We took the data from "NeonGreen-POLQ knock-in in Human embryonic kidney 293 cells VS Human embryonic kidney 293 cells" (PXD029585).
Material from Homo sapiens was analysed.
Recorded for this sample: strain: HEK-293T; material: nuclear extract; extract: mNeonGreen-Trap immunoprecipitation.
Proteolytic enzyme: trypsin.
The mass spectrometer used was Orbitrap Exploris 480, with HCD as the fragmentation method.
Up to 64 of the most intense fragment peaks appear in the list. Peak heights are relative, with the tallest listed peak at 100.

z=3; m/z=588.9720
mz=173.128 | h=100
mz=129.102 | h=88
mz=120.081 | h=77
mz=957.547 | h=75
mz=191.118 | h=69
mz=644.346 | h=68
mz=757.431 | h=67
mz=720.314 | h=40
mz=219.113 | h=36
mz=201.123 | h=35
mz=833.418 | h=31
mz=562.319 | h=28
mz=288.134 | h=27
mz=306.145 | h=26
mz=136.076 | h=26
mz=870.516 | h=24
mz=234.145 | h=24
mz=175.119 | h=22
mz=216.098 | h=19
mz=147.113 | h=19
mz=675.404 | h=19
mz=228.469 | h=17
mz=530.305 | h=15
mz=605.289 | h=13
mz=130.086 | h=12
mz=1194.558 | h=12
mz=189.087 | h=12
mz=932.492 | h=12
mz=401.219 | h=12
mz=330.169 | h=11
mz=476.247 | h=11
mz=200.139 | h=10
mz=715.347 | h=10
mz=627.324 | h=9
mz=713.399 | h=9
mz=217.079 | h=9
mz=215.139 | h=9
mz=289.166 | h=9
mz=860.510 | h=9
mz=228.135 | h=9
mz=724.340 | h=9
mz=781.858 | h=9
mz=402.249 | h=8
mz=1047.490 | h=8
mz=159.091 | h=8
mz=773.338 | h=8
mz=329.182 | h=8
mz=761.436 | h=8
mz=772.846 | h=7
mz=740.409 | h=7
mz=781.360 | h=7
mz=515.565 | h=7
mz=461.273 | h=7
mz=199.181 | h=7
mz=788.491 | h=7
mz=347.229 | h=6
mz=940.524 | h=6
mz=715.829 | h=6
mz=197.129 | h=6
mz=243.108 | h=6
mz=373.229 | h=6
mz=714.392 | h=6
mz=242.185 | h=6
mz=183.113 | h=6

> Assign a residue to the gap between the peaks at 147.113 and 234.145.
Between the peaks lies a gap of 87.032, matching serine (S), for which the residue mass is 87.032.

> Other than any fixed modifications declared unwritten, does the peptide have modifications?
Negative.

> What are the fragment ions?
147.113 (y1 +K); 234.145 (y2 +S); 476.247 (y4 +NQ); 605.289 (y5 +E); 720.314 (y6 +D); 1047.490 (y9 +DVL); 1194.558 (y10 +F); 201.123 (b2 +SL); 330.169 (b3 +E); 129.102 (y1-H2O); 130.086 (y1-NH3); 183.113 (b2-H2O); 173.128 (a2); 120.081 (imm F)

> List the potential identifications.
SLELKFDVLDENQSK
How sure: confident, 99%
Likely interfering peptide: AFSLLNQLNR [z=2] - 175.119 (y1); 219.113 (b2); 306.145 (b3); 402.249 (y3); 530.305 (y4); 644.346 (y5); 757.431 (y6); 870.516 (y7); 957.547 (y8)